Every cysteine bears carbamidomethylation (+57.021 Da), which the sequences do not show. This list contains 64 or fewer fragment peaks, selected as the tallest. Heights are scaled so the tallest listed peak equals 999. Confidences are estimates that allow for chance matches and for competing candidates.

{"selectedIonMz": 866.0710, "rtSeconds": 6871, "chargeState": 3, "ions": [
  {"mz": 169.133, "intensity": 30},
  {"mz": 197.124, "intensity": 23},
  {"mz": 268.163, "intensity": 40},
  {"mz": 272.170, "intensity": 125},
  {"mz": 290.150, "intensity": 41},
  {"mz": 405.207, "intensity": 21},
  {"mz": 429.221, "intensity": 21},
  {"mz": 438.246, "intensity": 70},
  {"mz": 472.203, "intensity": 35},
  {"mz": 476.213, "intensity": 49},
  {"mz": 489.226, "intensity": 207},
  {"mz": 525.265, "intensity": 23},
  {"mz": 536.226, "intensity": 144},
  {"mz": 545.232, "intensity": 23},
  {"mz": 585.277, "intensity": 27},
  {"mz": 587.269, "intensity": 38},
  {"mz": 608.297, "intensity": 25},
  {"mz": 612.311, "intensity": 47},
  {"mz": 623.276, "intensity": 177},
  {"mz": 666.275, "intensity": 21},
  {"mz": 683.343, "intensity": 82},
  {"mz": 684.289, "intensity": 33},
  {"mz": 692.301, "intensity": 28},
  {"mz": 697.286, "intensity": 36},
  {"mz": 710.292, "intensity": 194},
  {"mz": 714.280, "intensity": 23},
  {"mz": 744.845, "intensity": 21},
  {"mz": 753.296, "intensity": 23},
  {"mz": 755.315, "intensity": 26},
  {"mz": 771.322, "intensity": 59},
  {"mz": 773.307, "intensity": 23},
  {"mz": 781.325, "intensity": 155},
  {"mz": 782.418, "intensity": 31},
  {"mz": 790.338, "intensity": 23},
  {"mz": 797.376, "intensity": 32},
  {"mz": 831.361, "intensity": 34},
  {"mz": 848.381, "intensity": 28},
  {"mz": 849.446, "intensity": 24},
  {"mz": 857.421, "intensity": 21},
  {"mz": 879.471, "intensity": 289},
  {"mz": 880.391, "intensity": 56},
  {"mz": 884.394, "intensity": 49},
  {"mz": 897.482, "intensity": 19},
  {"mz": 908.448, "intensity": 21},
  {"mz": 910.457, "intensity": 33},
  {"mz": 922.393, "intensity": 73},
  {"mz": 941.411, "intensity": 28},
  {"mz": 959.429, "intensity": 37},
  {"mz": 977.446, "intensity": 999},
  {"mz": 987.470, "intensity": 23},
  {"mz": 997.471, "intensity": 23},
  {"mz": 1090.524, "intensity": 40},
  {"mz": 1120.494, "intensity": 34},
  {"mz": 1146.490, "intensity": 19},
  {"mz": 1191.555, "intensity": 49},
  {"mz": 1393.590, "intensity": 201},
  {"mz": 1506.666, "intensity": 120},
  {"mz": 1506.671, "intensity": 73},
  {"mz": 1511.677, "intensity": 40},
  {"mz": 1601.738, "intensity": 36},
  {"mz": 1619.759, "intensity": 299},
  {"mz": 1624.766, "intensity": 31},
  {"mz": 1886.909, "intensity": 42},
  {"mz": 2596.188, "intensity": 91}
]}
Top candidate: FAAADFSPDPTASDLLPVASSPS[+79.9663]PR
Assignment confidence: 0.98
Modified residues: phosphorylation on S23; Formula: C112H171N28O41P; Precursor mass error: +0.7 ppm; Intensity explained: 76%; Bond coverage: 13 of 24; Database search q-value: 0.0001; Precursor neutral mass: 2595.191 Da
Peak identities:
- 272.170: y2
- 290.150: b3
- 438.246: y4-H3PO4
- 472.203: int(PTASD)
- 476.213: b5
- 489.226: y9(2+)
- 536.226: y4
- 612.311: y6-H3PO4
- 623.276: b6
- 683.343: y7-H3PO4
- 692.301: b7-H2O
- 710.292: y6
- 781.325: y7
- 782.418: y8-H3PO4
- 879.471: y9-H3PO4
- 880.391: y8
- 922.393: b9
- 959.429: y9-H2O
- 977.446: y9
- 987.470: y19(2+)
- 1090.524: y10
- 1120.494: b11
- 1393.590: b14
- 1506.671: b15
- 1601.738: b16-H2O
- 1619.759: b16
- 1886.909: b19
- 2596.188: p

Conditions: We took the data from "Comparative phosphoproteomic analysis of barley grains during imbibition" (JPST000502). Experimental condition: organism: Hordeum vulgare; strain: Golden Promise; material: embryo; extract: phosphopeptide enrichment (HAMMOC, titania). Digestion protease: trypsin. The instrument in this experiment was TripleTOF 5600.